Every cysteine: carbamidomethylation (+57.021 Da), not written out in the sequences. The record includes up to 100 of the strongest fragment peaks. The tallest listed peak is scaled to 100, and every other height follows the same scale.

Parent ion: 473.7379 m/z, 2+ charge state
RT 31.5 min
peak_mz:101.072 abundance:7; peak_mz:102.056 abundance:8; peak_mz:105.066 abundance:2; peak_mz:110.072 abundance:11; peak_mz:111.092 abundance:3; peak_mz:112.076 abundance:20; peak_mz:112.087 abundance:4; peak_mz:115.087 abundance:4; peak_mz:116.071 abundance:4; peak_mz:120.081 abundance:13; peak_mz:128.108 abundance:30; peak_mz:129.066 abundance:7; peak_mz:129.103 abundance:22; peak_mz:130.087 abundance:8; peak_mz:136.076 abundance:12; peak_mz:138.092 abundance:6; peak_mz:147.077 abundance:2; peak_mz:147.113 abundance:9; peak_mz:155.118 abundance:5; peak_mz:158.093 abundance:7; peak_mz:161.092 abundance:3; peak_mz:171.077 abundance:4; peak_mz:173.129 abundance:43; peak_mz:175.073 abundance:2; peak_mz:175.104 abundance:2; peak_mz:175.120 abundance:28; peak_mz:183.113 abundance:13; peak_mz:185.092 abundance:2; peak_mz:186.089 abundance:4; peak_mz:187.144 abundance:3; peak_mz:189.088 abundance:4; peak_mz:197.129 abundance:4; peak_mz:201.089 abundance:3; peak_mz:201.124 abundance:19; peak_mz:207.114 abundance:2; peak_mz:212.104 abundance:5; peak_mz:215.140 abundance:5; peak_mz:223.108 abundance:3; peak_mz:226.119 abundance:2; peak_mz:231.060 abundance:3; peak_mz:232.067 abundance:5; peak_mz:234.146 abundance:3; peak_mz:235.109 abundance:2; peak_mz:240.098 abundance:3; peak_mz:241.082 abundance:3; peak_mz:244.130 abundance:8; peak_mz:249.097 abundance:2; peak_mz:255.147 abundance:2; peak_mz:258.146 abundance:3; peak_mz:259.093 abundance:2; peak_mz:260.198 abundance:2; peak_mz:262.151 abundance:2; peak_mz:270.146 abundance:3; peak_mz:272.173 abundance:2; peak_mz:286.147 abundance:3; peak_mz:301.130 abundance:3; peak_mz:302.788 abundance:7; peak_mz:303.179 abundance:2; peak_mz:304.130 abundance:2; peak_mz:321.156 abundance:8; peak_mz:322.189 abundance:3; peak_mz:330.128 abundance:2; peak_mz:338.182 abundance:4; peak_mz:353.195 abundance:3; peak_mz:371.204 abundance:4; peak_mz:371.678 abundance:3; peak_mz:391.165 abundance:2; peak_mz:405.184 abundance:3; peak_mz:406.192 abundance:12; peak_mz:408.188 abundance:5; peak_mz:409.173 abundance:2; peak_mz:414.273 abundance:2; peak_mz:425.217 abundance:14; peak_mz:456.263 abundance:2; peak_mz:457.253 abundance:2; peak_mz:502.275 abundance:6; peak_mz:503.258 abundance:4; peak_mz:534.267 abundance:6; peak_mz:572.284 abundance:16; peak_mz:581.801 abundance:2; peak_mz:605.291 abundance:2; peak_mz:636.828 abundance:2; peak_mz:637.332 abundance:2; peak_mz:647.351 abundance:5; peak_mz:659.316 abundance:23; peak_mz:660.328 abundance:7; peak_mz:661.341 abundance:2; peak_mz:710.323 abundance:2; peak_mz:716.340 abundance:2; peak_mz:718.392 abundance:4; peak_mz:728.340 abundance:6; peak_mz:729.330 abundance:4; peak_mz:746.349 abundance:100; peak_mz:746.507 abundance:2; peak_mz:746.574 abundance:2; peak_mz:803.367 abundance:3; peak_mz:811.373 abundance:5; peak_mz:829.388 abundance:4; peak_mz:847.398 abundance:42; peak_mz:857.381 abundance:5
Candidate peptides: {"VTSSFSYR": "99%"}
Modified residues: none | Elemental formula: C42H63N11O14 | Monoisotopic mass: 945.4556 Da | Source protein: Hepatocyte growth factor receptor (Met, P97523) | Order not fixed by the main ion series: none
Interpreted peaks:
112.087: imm(R-NH3)
120.081: imm(F)
136.076: imm(Y)
147.077: SS-CO internal
158.093: y1-NH3
161.092: TS-CO internal
171.077: TS-H2O internal
173.129: a2
175.073: SS internal
175.120: y1
183.113: b2-H2O
189.088: TS internal
201.124: b2
207.114: SF-CO internal
235.109: SF internal
270.146: b3-H2O
321.156: y2-NH3
338.182: y2
408.188: y3-NH3
409.173: SSFS internal
425.217: y3
572.284: y4
659.316: y5
728.340: y6-H2O
729.330: y6-NH3
746.349: y6
829.388: y7-H2O
847.398: y7

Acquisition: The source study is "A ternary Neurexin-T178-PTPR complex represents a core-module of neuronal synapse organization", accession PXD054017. Species listed for the study: Mus musculus and Rattus norvegicus. enzyme=trypsin. Fragmentation by HCD.